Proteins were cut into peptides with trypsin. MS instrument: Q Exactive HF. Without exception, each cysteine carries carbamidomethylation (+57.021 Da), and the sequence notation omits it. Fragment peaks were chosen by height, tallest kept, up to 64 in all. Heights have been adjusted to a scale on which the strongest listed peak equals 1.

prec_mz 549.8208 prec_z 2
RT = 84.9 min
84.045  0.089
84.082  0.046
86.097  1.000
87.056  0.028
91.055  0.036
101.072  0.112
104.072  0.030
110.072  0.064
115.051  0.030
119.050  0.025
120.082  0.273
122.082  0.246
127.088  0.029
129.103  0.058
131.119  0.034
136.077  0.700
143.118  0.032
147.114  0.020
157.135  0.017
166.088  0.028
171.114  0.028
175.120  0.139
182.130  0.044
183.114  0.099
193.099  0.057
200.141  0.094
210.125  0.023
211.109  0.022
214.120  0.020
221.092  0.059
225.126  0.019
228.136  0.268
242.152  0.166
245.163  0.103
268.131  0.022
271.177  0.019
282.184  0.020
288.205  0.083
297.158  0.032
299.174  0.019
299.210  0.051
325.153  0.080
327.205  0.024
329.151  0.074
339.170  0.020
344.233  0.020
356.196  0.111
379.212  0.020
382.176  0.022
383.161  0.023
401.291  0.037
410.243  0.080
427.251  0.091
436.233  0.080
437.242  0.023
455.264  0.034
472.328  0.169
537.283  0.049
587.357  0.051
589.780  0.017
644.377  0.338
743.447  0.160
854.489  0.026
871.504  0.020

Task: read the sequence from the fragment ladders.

Given a precursor m/z of 549.8208 and a charge of 2+, the neutral mass equals 1097.627 Da.

y series (read from the C-terminus; start 19.018, water plus a proton):
y1 175.120: +156.102 = R
y2 288.205: +113.085 = L/I
y3 401.291: +113.086 = L/I
y4 472.328: +71.037 = A
y5 587.357: +115.029 = D
y6 644.377: +57.020 = G
y7 743.447: +99.070 = V
y8 871.504: +128.057 = Q
The gap from the last y ion to the whole peptide (MH+) is 227.13, which corresponds to a gap that may be A + R, or L/I + N, or Q + V (this step gives no order)

b fragments, read from the N-terminus, starting with one proton (1.007):
b ion 115.051: +114.044 = maybe N, or G + G
b ion 228.136: +113.085 = L/I
b ion 356.196: +128.060 = Q
b ion 455.264: +99.068 = V

The steps fix [114.044 Da]LQVGDALLR, where a mass stands for residues that they leave open. Leu and Ile weigh the same, so both are written L.

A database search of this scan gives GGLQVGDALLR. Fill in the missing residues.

GG accounts for the 114.044 gap (calc. 114.043).
Whole peptide: calculated 1097.619 Da, measured 1097.627.

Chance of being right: 99%
Fragment matches: 84.045 Q-NH3 immonium | 86.097 L/I immonium | 87.056 a2 | 101.072 Q immonium | 115.051 b2 | 143.118 internal GL-CO | 171.114 internal GL | 175.120 y1 | 200.141 a3 | 210.125 b3-H2O | 228.136 b3 | 242.152 internal LQ | 271.177 y2-NH3 | 288.205 y2 | 299.174 internal GLQ | 339.170 b4-NH3 | 356.196 b4 | 401.291 y3 | 427.251 y8-H2O 2+ | 455.264 b5 | 472.328 y4 | 587.357 y5 | 644.377 y6 | 743.447 y7 | 871.504 y8